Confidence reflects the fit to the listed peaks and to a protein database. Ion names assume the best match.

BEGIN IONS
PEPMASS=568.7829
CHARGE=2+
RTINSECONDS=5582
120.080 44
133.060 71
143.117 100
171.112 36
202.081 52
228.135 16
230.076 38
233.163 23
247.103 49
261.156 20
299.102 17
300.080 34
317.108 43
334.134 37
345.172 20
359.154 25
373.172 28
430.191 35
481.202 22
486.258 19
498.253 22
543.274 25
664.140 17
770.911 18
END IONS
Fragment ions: [(133.060, "y1"), (247.103, "y2"), (334.134, "y3"), (481.202, "y4"), (171.112, "b2"), (228.135, "b3"), (430.191, "b5"), (543.274, "b6"), (230.076, "y2-17"), (317.108, "y3-17"), (143.117, "a2"), (202.081, "SN internal"), (233.163, "LF-28 internal"), (261.156, "LF internal"), (359.154, "VGSD internal"), (373.172, "GSDI internal"), (120.080, "imm(F)")]
Leading candidate: AVGSDILFSNN
Est. probability: 0.99
Monoisotopic mass: 1135.5510 Da
Backbone bonds with an ion: 8 of 10
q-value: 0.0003
Order taken from the database: A1-V2, S4-D5

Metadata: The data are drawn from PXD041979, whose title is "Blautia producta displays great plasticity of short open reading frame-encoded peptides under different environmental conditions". Source organism: Blautia producta ATCC 27340 = DSM 2950. Recorded for this sample: strain: DSM 2950; genome: CP039126; material: cells; time: exponential phase; medium: YCFA; extract: low-molecular-weight fraction, basic depletion (ACN/TEAB). Digested with trypsin. Spectra were acquired by HCD fragmentation.